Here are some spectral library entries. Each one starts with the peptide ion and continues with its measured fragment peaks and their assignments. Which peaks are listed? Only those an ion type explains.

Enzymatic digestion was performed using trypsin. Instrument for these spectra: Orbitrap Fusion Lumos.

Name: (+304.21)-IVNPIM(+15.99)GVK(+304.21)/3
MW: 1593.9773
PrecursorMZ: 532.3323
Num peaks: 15
205.064 18 internal M(+15.99)G
214.118 20 internal VN
305.213 83 intact tag
358.178 27 internal PIM(+15.99)
390.303 44 a1
418.297 221 b1
451.318 290 y1
517.365 183 b2
550.387 48 y2
603.413 46 a3
607.407 164 y3
631.407 999 b3
690.445 229 y4-64
754.441 140 y4
841.544 18 b5
Confidence: 0.99